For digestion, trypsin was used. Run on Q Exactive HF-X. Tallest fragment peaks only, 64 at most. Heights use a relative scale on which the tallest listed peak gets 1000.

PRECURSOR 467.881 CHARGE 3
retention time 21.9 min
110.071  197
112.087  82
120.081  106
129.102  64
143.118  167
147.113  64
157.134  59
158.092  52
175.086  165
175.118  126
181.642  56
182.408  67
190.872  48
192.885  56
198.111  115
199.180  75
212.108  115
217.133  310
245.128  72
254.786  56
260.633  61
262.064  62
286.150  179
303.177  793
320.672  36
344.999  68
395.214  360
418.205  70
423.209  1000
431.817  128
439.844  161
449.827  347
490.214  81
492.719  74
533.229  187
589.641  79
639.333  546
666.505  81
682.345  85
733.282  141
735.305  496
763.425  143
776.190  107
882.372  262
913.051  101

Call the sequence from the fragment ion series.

In neutral form, the 3+ precursor at m/z 467.881 has a mass of 1400.621 Da.

Beginning at water plus a proton (19.018), read the y ions from the C-terminus:
y1 175.118: +156.100 = R
y2 303.177: +128.059 = Q
y3 418.205: +115.028 = D
y4 533.229: +115.024 = D
y(n) 735.305: +202.076 = a gap consistent with A + M, or D + S, or T + T
y(n) 882.372: +147.067 = F
From the last y ion to the whole peptide (MH+): 519.26 = residues not identified by this step

b fragments, read from the N-terminus, starting with one proton (1.007):
b2 286.150: +285.143 = a gap consistent with E + R, or V + W
b3 423.209: +137.059 = H

Joining the ladders at b 423.209 and y 882.372: 97.05 = P

Sequence with mass gaps: [gap 285.143]HPF[gap 202.076]DDQR.

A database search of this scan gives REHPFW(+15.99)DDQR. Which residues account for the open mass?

Gap 285.143 -> RE (285.144)
Gap 202.076 -> W(+15.99) (202.074)
Whole peptide: calculated 1400.622 Da, measured 1400.621.

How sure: strong, 90%
Interpreted peaks: 110.071: immonium H, 112.087: immonium R-NH3, 120.081: immonium F, 158.092: y1-NH3, 175.118: y1, 212.108: b3^2, 217.133: internal PF-CO, 245.128: internal PF, 260.633: b4^2, 286.150: b2, 303.177: y2, 395.214: a3, 418.205: y3, 423.209: b3, 490.214: y7^2, 492.719: b7^2, 533.229: y4, 735.305: y5, 882.372: y6